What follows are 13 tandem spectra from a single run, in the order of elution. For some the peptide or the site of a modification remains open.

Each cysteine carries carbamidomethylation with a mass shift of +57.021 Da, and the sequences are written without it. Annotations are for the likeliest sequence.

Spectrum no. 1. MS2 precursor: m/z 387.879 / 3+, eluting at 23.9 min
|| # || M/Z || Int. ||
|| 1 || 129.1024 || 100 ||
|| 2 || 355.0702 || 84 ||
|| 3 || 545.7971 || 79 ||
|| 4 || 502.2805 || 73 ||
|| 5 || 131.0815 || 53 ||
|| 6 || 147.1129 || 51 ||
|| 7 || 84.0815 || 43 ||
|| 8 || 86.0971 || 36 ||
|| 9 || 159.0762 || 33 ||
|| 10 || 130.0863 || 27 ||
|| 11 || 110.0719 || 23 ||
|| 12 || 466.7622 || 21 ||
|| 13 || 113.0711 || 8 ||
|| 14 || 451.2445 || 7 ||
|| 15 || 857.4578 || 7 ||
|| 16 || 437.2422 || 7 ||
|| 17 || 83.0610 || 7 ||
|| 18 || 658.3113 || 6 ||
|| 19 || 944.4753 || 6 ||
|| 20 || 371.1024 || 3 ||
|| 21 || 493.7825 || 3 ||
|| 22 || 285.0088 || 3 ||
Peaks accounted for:
147.11 → y1
466.76 → y8^2+
502.28 → y9^2+
545.80 → y10^2+
159.08 → b2
129.10 → y1-H2O
130.09 → y1-NH3
131.08 → a2
84.08 → imm K-NH3
Top hit: ASASVRDEAKK, fairly high, 90%
Modifications: none | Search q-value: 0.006 | Observed mass: 1160.615 Da | Residues whose order the peaks leave open: S4-K10

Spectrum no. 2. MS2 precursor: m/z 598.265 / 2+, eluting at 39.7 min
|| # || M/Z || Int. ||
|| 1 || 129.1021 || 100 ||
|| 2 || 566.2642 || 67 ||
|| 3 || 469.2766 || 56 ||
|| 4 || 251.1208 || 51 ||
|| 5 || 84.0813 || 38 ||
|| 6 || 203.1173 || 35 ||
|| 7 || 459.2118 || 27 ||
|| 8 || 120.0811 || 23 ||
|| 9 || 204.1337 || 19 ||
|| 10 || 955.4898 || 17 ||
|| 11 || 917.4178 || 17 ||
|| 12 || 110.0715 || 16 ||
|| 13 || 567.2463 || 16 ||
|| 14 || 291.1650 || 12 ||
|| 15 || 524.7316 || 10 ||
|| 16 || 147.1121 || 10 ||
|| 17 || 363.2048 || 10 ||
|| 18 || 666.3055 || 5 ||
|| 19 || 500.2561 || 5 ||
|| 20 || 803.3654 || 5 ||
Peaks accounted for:
147.11 → y1
204.13 → y2
291.17 → y3
567.25 → y5
666.31 → y6
803.37 → y7
917.42 → y8
459.21 → y8^2+
524.73 → y9^2+
129.10 → y1-H2O
251.12 → a2
566.26 → precursor-CH4SO^2+
84.08 → imm K-NH3
110.07 → imm H
120.08 → imm F
Top hit: FMNHVM[Oxidation]ESGK, high, 99%
Modifications: oxidation on M6 | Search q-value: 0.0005 | Observed mass: 1194.515 Da | Residues whose order the peaks leave open: M6-E7

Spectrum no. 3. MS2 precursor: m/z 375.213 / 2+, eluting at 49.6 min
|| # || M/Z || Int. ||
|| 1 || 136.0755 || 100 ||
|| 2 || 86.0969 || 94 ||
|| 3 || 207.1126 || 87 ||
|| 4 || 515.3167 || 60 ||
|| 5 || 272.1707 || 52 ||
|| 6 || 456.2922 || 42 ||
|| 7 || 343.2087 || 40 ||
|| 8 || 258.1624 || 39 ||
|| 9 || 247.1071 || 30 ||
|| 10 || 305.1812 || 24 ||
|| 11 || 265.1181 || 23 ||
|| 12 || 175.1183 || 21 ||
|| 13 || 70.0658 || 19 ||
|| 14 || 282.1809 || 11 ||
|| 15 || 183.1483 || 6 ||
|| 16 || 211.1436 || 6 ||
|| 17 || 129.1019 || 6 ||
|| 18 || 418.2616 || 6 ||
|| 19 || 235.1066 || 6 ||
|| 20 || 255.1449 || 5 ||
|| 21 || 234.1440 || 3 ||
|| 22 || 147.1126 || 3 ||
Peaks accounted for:
147.11 → y1
234.14 → y2
305.18 → y3
418.26 → y4
515.32 → y5
258.16 → y5^2+
235.11 → b2
129.10 → y1-H2O
207.11 → a2
183.15 → int. PL-CO
211.14 → int. PL
282.18 → int. PLA
70.07 → imm P
86.10 → imm L/I
136.08 → imm Y
Top hit: AYPLASK, high, 99%
Modifications: none | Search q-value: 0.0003 | Observed mass: 748.411 Da | Residues whose order the peaks leave open: A1-Y2

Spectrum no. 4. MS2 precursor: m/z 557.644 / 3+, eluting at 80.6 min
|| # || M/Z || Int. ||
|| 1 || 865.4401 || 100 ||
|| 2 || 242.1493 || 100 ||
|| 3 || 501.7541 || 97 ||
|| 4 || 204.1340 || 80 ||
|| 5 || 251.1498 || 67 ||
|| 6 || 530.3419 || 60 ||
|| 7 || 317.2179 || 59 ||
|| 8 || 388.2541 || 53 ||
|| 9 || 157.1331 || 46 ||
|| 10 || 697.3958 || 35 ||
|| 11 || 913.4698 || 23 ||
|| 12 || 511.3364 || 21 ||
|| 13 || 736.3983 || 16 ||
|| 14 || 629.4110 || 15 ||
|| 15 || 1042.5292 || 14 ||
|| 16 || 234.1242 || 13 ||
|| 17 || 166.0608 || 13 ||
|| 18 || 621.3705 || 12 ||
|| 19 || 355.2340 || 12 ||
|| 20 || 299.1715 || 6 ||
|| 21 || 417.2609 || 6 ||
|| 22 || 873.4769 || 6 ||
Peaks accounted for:
417.26 → y3
530.34 → y4
629.41 → y5
873.48 → y7
511.34 → b4
697.40 → b6
913.47 → b8
1042.53 → b9
355.23 → int. QII
Top hit: RQIIGETDEVLNRK, fairly high, 90% or RQIIGESEEVLNRK, very low, 5%
More than one peptide fits the precursor and some of the fragments.
Modifications: none | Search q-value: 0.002 | Observed mass: 1669.910 Da | Residues whose order the peaks leave open: R1-I4, G5-E6, N12-K14

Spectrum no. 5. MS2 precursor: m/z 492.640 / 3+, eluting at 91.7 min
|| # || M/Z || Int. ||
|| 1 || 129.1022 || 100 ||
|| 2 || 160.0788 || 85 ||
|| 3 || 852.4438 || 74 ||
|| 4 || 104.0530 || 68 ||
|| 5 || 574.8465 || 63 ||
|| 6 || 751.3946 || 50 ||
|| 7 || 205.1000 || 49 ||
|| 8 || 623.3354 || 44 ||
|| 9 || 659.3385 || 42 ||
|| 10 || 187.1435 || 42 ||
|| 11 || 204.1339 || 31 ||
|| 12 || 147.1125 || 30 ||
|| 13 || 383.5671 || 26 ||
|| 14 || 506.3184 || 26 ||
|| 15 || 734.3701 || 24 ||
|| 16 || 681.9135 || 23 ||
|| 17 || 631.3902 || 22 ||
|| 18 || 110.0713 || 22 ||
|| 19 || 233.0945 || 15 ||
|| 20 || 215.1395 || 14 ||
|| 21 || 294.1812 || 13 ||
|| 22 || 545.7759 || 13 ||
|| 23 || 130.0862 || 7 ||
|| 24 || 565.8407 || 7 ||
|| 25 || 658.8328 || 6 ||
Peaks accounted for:
147.11 → y1
204.13 → y2
506.32 → y10^2+
574.85 → y11^2+
383.57 → y11^3+
631.39 → y12^2+
681.91 → y13^2+
215.14 → b2
129.10 → y1-H2O
130.09 → y1-NH3
565.84 → y11-H2O^2+
187.14 → a2
110.07 → imm H
Top hit: ITIHTARPGIVIGK, fairly high, 90%
Modifications: none | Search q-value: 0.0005 | Observed mass: 1474.898 Da | Residues whose order the peaks leave open: T5-I12

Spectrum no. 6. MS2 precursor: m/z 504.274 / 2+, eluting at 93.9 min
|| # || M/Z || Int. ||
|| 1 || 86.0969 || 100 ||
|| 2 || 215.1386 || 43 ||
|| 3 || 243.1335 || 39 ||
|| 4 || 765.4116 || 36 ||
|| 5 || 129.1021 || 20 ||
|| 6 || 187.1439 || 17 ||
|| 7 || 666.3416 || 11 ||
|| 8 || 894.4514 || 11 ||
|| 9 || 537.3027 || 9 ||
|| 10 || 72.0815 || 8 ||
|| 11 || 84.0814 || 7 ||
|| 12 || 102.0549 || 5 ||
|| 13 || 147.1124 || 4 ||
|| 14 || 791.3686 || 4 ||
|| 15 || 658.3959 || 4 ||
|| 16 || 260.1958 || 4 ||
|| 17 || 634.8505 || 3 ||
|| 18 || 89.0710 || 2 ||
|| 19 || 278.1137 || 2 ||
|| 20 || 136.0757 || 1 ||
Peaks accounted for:
147.11 → y1
260.20 → y2
537.30 → y5
666.34 → y6
765.41 → y7
894.45 → y8
243.13 → b2
129.10 → y1-H2O
215.14 → a2
278.11 → int. GGY
72.08 → imm V
84.08 → imm K-NH3
86.10 → imm L/I
102.05 → imm E
136.08 → imm Y
Top hit: IEVEGGYIK, high, 99%
Modifications: none | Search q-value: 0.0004 | Observed mass: 1006.533 Da | Residues whose order the peaks leave open: G5-Y7

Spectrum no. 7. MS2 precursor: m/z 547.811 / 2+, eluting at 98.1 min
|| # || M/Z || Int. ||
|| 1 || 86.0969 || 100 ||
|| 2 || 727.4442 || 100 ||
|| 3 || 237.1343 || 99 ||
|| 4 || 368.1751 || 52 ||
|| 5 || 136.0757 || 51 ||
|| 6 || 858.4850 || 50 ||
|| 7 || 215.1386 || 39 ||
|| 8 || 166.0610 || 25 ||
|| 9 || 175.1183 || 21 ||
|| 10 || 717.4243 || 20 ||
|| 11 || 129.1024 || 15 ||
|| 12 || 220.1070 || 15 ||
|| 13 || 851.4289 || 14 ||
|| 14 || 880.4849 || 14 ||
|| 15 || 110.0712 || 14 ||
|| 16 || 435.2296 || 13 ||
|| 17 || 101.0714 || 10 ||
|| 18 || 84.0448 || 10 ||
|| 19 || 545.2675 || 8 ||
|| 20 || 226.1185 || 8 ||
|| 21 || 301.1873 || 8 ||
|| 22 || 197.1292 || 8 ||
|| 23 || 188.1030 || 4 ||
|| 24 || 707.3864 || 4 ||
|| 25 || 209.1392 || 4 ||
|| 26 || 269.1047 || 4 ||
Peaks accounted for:
175.12 → y1
727.44 → y7
858.49 → y8
237.13 → b2
368.18 → b3
209.14 → a2
197.13 → int. TL-H2O
215.14 → int. TL
269.10 → int. HM
86.10 → imm L/I
110.07 → imm H
Top hit: VHMPLAGTLR, fairly high, 90%
Modifications: none | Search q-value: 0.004 | Observed mass: 1093.607 Da | Residues whose order the peaks leave open: V1-H2, P4-L9

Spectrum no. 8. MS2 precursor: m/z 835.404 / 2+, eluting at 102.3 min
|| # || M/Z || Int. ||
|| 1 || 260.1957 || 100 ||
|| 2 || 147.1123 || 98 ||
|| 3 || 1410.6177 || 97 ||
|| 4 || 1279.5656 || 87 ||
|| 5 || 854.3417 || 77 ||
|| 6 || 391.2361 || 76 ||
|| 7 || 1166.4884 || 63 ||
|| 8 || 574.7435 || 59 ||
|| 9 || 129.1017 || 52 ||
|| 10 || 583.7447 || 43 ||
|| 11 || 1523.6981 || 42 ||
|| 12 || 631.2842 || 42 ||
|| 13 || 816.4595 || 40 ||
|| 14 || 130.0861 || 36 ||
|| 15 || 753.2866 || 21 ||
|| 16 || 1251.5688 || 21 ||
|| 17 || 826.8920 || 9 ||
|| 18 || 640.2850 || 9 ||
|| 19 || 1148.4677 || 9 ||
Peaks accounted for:
147.11 → y1
260.20 → y2
391.24 → y3
816.46 → y8
753.29 → b6
854.34 → b7
1166.49 → b11
583.74 → b11^2+
1279.57 → b12
640.29 → b12^2+
1410.62 → b13
1523.70 → b14
129.10 → y1-H2O
130.09 → y1-NH3
1148.47 → b11-H2O
574.74 → b11-H2O^2+
631.28 → b12-H2O^2+
1251.57 → a12
826.89 → precursor-NH3^2+
Top hit: SRGCYETPGGTIMLK, fairly high, 90%
Modifications: only the fixed ones | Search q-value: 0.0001 | Observed mass: 1668.793 Da | Residues whose order the peaks leave open: S1-E6, P8-T11

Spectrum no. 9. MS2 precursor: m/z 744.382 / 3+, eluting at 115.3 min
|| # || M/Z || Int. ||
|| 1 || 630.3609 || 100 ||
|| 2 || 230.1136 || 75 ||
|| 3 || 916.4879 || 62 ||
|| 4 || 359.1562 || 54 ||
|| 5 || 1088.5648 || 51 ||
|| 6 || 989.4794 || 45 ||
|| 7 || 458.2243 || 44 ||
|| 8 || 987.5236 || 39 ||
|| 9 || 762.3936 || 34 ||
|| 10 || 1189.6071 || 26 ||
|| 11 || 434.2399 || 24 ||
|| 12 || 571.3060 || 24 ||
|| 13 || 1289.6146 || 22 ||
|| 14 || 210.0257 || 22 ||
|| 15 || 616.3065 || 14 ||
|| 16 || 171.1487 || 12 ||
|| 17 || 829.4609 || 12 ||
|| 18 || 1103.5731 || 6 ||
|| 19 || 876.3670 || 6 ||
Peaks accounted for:
434.24 → y3
630.36 → y5
829.46 → y7
916.49 → y8
987.52 → y9
1088.56 → y10
230.11 → b2
359.16 → b3
458.22 → b4
571.31 → b5
Top hit: TQEVLSQQQTTASAQPVTWK, high, 99%
Modifications: none | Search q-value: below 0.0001 | Observed mass: 2230.124 Da | Residues whose order the peaks leave open: T1-Q2, S6-T10, A14-Q15, P16-V17, T18-K20

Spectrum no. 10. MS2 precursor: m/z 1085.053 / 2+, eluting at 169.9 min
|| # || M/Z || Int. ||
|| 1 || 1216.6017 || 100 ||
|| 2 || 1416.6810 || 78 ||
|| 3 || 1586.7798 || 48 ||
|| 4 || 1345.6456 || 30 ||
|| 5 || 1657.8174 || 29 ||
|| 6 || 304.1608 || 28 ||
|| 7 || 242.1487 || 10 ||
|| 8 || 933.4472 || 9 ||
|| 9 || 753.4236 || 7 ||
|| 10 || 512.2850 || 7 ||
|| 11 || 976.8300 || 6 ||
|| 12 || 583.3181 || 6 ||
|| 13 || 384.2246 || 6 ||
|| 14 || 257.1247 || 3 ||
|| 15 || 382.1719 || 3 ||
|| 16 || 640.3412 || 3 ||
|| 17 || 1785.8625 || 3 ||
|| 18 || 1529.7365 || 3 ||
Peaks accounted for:
304.16 → y2
933.45 → y8
1216.60 → y11
1345.65 → y12
1416.68 → y13
1529.74 → y14
1586.78 → y15
1657.82 → y16
1785.86 → y17
384.22 → b4
512.29 → b5
583.32 → b6
640.34 → b7
753.42 → b8
242.15 → int. LQ
257.12 → int. QQ
Top hit: AALQQAGIAEPSVACVLADER, fairly high, 90%
Modifications: only the fixed ones | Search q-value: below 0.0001 | Observed mass: 2168.091 Da | Residues whose order the peaks leave open: A1-Q4, P11-V13, A14-D19, E20-R21

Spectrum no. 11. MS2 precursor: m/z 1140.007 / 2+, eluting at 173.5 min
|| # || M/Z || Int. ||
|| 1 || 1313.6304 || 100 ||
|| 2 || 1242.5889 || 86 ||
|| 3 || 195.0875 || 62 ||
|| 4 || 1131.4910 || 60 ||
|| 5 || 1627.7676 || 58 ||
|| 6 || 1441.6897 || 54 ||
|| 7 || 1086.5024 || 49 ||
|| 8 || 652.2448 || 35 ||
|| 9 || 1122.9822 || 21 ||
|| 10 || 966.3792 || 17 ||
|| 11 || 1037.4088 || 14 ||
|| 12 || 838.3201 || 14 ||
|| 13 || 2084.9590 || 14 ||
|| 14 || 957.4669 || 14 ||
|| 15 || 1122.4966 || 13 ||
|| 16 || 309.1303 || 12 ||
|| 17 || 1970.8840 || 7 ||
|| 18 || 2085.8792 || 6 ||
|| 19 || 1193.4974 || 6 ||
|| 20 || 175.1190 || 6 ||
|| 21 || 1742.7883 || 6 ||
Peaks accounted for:
175.12 → y1
957.47 → y7
1086.50 → y8
1242.59 → y10
1313.63 → y11
1441.69 → y12
1627.77 → y13
1742.79 → y14
1970.88 → y16
195.09 → b2
309.13 → b3
652.24 → b6
838.32 → b7
966.38 → b8
1037.41 → b9
1193.50 → b11
1131.49 → precursor-NH3^2+
Top hit: GHNNNDWQAGVEMNYNLFR, high, 99%
Modifications: none | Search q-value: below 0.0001 | Observed mass: 2277.999 Da | Residues whose order the peaks leave open: G1-H2, G10-V11, M13-F18

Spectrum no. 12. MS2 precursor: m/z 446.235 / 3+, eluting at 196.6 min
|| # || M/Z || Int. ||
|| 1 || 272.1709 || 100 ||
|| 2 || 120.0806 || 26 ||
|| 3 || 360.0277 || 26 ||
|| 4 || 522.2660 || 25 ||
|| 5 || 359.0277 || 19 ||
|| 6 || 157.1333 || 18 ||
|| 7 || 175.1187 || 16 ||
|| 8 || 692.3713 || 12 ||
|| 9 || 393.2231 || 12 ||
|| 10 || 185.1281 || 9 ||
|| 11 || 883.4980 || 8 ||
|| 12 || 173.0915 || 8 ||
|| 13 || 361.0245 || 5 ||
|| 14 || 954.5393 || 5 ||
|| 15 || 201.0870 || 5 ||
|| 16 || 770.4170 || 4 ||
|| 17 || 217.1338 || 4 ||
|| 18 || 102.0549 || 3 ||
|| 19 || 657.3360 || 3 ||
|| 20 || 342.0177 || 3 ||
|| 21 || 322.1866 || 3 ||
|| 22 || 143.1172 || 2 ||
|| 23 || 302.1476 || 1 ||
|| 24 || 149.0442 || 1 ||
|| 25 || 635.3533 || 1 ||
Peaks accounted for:
175.12 → y1
322.19 → y2
393.22 → y3
522.27 → y4
635.35 → y5
692.37 → y6
201.09 → b2
173.09 → a2
302.15 → int. PFG
102.05 → imm E
120.08 → imm F
Top hit: AESLPFGIEAFR, fairly high, 95%
Modifications: none | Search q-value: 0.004 | Observed mass: 1335.683 Da | Residues whose order the peaks leave open: A1-E2, S3-F6

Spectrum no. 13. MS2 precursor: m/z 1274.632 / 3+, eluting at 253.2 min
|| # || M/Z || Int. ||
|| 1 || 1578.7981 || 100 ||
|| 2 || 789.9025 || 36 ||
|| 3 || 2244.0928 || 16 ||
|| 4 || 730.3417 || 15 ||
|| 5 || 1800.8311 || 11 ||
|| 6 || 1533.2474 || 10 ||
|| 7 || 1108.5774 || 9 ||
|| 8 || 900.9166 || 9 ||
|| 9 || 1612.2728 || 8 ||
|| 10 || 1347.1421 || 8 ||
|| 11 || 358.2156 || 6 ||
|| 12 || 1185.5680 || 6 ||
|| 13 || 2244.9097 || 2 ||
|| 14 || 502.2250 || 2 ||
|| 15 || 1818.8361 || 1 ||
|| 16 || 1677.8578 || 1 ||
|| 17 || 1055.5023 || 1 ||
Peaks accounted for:
1108.58 → y9
1578.80 → y13
789.90 → y13^2+
1677.86 → y14
358.22 → b3
1800.83 → b16
900.92 → b16^2+
2244.09 → b21
Top hit: ILMLEGTPDMRADDLEVGSTVPEMIEADLKLEYK, low, 60%
Observed mass: 3820.874 Da

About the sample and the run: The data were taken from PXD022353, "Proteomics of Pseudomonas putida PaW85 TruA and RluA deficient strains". Sample: Pseudomonas putida KT2440. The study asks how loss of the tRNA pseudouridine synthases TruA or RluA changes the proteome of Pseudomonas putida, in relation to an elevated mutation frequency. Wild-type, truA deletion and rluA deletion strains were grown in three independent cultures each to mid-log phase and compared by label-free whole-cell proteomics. Sample details: strain: PaW85 (KT2440 isogenic); material: whole cells; genotype: wild type; medium: M9 glucose + casamino acids; time: mid-log phase. Proteolysis: trypsin. Source instrument: LTQ Orbitrap XL.